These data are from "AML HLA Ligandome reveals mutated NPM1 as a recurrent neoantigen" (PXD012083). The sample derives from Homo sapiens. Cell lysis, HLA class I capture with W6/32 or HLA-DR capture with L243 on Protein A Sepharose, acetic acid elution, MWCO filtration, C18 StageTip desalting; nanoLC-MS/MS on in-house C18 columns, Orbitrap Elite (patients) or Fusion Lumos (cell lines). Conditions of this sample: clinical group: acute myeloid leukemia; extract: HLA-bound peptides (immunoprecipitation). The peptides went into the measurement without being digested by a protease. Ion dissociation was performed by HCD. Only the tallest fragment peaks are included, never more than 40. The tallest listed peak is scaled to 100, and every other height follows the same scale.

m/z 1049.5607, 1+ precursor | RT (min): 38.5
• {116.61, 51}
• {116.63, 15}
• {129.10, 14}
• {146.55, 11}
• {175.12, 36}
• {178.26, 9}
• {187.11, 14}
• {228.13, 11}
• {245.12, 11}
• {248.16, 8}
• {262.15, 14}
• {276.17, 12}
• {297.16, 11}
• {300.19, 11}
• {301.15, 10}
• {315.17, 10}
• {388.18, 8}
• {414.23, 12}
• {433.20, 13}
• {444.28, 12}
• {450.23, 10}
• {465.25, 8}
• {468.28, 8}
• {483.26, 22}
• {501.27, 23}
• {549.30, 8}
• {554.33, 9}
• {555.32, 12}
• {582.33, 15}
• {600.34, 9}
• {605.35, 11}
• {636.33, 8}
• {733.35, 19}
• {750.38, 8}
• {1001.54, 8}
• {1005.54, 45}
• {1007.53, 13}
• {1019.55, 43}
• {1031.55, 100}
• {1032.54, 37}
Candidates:
* SVINSVSTSR 99%
Monoisotopic mass: 1048.5513 Da
Matched intensity: 56%
Cleavages seen: 7 of 9
Organism: Homo sapiens
Measured neutral mass: 1048.553 Da
Order not fixed by the main ion series: S1-V2, S7-T8
Assignments: precursor-H2O at 1031.55, precursor-NH3 at 1032.54, y1 at 175.12, b5 at 501.27, b5-H2O at 483.26, y7-NH3 at 733.35, b6-H2O at 582.33, y2 at 262.15, b2 at 187.11, b4 at 414.23, INS-H2O internal at 297.16, IN internal at 228.13, b3 at 300.19, y4 at 450.23, INS internal at 315.17, NSV internal at 301.15, b6 at 600.34, y7 at 750.38, NSVS internal at 388.18, y6 at 636.33, y5 at 549.30